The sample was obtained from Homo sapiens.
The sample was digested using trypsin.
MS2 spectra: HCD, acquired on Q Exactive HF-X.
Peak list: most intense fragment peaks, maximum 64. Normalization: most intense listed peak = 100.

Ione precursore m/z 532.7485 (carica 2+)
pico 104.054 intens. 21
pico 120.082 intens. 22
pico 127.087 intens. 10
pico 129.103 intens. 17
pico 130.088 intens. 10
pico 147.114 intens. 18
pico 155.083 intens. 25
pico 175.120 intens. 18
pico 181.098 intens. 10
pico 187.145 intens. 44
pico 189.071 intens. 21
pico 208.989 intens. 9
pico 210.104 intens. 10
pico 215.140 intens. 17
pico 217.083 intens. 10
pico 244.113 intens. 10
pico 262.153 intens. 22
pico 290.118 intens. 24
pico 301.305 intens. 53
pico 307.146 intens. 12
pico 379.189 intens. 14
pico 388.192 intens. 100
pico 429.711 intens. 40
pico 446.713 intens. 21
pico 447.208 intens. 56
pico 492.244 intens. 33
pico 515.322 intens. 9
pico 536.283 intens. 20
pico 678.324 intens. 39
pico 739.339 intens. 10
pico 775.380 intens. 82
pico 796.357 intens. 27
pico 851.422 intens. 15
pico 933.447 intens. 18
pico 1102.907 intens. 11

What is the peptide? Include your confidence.
MGTPWTESR
Probability correct: 0.99
Other candidates: -

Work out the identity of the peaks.
104.054 → imm. M
175.120 → y(1)
189.071 → b(2)
217.083 → int. ES
262.153 → y(2)
290.118 → b(3)
379.189 → y(6)-H2O 2+
388.192 → y(6) 2+
429.711 → y(7)-H2O 2+
492.244 → y(4)
678.324 → y(5)
775.380 → y(6)
933.447 → y(8)